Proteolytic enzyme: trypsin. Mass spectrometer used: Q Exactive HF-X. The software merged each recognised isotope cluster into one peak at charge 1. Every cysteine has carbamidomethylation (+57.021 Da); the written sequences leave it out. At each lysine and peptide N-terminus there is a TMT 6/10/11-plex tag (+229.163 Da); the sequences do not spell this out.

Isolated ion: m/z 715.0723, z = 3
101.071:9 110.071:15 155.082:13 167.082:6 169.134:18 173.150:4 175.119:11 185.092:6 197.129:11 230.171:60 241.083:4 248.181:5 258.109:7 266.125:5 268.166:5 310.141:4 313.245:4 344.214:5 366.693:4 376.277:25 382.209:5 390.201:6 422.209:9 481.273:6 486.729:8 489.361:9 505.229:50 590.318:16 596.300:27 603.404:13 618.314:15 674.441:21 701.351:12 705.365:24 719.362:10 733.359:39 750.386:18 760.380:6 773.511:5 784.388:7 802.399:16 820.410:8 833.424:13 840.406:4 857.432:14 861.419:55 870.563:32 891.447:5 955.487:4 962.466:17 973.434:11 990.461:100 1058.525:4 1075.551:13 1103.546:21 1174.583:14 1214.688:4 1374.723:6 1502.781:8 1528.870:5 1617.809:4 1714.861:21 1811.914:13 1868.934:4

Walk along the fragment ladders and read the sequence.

At charge 3+, a precursor m/z of 715.0723 gives a neutral mass of 2142.195 Da.

Start at 19.018 (water plus a proton) and follow the y series from the C-terminus:
y1 376.277: +357.259 = K(+229.16)
y2 489.361: +113.084 = L/I
y3 603.404: +114.043 = N
y4 674.441: +71.037 = A
y5 773.511: +99.070 = V
y6 870.563: +97.052 = P
Going from the last y ion to the whole peptide (MH+): 1272.64 = an unresolved gap

b ladder as read from the N-terminus, with a proton (1.007) as the base:
b1 344.214: +343.207 = N with the terminal +229.16
b2 481.273: +137.059 = H
b3 596.300: +115.027 = D
b4 733.359: +137.059 = H
b5 861.419: +128.060 = Q
b6 990.461: +129.042 = E
b7 1103.546: +113.085 = L/I
b8 1174.583: +71.037 = A

b 1174.583 plus y 870.563 differs from the neutral mass plus two protons by 99.06 = V

We match the spectrum to NHDHQEIAVPVANLK, calculated mass 2142.195 Da. These steps cannot tell L from I.

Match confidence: 0.99
Ions assigned: 101.071 immonium Q, 110.071 immonium H, 169.134 internal VP-28, 197.129 internal VP, 230.171 tag ion, 258.109 internal QE, 266.125 internal HQ, 268.166 internal AVP, 344.214 b1, 376.277 y1, 382.209 internal PVAN, 422.209 b5-18^2+, 481.273 b2, 486.729 b6-18^2+, 489.361 y2, 596.300 b3, 603.404 y3, 674.441 y4, 705.365 a4, 733.359 b4, 773.511 y5, 833.424 a5, 861.419 b5, 870.563 y6, 962.466 a6, 973.434 b6-17, 990.461 b6, 1075.551 a7, 1103.546 b7, 1174.583 b8